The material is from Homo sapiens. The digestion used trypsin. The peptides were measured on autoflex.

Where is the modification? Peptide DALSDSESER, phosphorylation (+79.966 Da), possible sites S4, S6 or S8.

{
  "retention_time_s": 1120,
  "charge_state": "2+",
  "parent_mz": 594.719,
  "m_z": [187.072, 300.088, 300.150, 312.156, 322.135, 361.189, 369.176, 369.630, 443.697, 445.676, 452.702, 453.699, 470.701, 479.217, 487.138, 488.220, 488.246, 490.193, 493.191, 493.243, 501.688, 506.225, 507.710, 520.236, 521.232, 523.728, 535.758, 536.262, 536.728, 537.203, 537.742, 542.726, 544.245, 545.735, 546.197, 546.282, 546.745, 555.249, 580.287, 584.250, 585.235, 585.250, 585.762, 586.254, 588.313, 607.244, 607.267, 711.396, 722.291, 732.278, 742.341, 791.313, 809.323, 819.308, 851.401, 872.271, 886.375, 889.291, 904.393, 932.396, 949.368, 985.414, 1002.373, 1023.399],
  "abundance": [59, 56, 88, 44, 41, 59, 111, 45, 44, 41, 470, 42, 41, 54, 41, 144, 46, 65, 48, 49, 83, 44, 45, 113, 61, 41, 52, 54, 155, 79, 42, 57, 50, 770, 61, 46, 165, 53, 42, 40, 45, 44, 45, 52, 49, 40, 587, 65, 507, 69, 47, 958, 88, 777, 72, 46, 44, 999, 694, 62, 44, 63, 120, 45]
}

S4, not S6, is consistent with y5 at 607.267 and y6 at 722.291. Ion(s) y4 at 520.236, y5 at 607.267 and y6 at 722.291: match for S4, no match for S8. The peptide is DALS[+79.9663]DSESER; the site is S4.

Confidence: almost certain
Explained peaks: {"187.072": "b2", "300.150": "b3", "369.176": "b4-H3PO4", "452.702": "y8-H3PO4^2+", "488.220": "y9-H3PO4^2+", "501.688": "y8^2+", "520.236": "y4", "537.203": "y9^2+", "545.735": "prec-H3PO4^2+", "607.267": "y5", "722.291": "y6", "791.313": "y7-H3PO4", "872.271": "y7-NH3", "889.291": "y7", "904.393": "y8-H3PO4", "1002.373": "y8"}